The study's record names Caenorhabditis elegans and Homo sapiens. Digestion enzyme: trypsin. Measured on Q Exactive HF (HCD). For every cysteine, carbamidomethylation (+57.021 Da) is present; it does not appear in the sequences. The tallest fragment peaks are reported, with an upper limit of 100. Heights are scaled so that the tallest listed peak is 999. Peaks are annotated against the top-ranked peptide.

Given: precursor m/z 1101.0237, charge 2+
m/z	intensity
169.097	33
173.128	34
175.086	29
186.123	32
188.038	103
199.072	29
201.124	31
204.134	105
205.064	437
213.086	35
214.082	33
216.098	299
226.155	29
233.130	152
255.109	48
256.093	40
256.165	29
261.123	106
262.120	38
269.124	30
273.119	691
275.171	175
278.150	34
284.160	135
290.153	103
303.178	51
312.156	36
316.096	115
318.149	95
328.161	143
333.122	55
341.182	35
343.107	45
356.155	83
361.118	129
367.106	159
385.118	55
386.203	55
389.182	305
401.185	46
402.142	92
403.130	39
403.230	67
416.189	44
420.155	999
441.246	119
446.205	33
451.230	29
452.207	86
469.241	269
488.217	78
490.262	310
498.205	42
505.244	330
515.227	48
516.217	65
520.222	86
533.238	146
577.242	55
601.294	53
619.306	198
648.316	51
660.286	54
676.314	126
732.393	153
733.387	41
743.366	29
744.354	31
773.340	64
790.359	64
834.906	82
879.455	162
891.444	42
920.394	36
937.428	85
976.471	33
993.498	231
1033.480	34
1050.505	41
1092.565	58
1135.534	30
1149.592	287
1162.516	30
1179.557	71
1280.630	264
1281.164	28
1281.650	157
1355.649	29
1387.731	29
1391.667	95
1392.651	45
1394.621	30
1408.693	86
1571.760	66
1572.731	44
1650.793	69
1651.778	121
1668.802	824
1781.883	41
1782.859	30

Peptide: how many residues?
Its length is 20 residues.

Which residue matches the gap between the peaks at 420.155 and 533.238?
The match is leucine or isoleucine (L/I): gap 113.083, residue mass 113.084.

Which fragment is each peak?
186.123 [y2-H2O], 199.072 [b2-NH3], 204.134 [y2], 205.064 [internal-GM(+15.99)], 216.098 [b2], 233.130 [internal-PY-CO], 255.109 [b3-H2O], 256.093 [b3-NH3], 261.123 [internal-PY], 262.120 [internal-NF], 273.119 [b3], 275.171 [y3], 318.149 [internal-GM(+15.99)I], 333.122 [internal-QGM(+15.99)], 356.155 [b4-CH4SO], 386.203 [y4-NH3], 389.182 [internal-PYQ], 402.142 [b4-H2O], 403.130 [b4-NH3], 403.230 [y4], 420.155 [b4], 446.205 [internal-QGM(+15.99)I], 469.241 [b5-CH4SO], 490.262 [y5], 505.244 [a5], 515.227 [b5-H2O], 516.217 [b5-NH3], 520.222 [internal-PYQM], 533.238 [b5], 577.242 [internal-PYQMG], 601.294 [y6-H2O], 619.306 [y6], 676.314 [internal-PYQMGV], 732.393 [y7], 834.906 [y15++], 879.455 [y8], 891.444 [y16++], 976.471 [y9-NH3], 993.498 [y9], 1092.565 [y10], 1149.592 [y11], 1280.630 [y12], 1391.667 [y13-NH3], 1408.693 [y13], 1571.760 [y14], 1650.793 [y15-H2O], 1651.778 [y15-NH3], 1668.802 [y15], 1781.883 [y16]

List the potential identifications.
SQGM(+15.99)IPYQMGVNFLESQAGK, firm, 99%